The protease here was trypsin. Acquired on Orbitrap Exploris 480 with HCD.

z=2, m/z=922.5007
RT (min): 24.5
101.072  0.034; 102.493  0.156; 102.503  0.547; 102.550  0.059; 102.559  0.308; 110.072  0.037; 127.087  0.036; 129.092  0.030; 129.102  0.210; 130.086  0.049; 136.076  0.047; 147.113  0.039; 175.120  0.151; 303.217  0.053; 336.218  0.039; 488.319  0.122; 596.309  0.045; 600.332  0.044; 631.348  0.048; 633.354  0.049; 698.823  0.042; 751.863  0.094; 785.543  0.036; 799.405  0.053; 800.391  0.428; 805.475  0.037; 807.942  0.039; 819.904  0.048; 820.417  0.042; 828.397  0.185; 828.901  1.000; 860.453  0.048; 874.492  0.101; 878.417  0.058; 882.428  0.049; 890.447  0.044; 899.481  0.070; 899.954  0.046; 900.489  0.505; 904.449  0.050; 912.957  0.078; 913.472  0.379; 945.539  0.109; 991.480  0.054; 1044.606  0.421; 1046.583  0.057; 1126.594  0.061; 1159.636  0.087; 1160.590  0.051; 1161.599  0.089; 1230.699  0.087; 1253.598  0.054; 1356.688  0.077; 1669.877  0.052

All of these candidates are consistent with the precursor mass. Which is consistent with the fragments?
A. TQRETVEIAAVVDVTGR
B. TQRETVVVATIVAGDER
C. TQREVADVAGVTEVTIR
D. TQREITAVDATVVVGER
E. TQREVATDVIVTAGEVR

C fits best. Matched b and y ion counts: 3 for A, 4 for B, 11 for C, 4 for D and 4 for E.

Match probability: 0.99
Ion assignments:
- b7, 800.391
- y10, 1044.606
- y1, 175.120
- y4, 488.319
- y9, 945.539
- y8, 874.492
- y11, 1159.636
- b13, 1356.688
- b11, 1126.594
- b16, 1669.877
- b8-NH3, 882.428
- b5-H2O, 596.309
- y5-NH3, 600.332
- y15^2, 807.942
- Imm-Q, 101.072